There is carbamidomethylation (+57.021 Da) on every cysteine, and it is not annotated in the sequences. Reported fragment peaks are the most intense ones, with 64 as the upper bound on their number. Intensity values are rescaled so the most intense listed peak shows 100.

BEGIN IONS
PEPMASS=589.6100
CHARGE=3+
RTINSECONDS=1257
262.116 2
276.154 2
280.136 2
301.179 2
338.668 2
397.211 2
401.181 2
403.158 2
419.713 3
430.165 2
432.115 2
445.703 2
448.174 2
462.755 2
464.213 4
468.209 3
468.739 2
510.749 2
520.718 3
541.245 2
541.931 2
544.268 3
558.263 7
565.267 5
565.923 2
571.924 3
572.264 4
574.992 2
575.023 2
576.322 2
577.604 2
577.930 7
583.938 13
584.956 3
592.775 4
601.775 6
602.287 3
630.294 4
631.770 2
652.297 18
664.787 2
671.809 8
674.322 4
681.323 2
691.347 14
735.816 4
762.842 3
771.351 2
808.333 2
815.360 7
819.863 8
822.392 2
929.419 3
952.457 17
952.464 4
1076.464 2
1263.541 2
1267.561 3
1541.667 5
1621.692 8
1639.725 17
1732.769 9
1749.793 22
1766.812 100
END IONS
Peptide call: KPAAHADFNYSTGMKE
Conf.: near certain
Modifications: none | Formula: C77H115N21O25S | Calculated mass: 1765.8094 Da | Species: Caulobacter vibrioides | Cleavage: one end was not made by the enzyme
Annotation: y2 276.154, y4 464.213, y5 565.267, y6 652.297, y7 815.360, y8 929.419, y9 1076.464, y11++ 631.770, y13++ 735.816, y14 1541.667, y14++ 771.351, y15++ 819.863, b6 576.322, b7 691.347, b8++ 419.713, b9 952.464, b10++ 558.263, b11++ 601.775, y15-NH3 1621.692, b7-NH3 674.322, b11-H2O++ 592.775, b13-H2O++ 671.809, precursor-NH3+++ 583.938, precursor 1766.812

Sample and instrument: The sample analysed here came from Caulobacter vibrioides NA1000. Sample details: strain: NA1000; medium: PYE. enzyme=trypsin. Spectra were acquired on timsTOF Pro.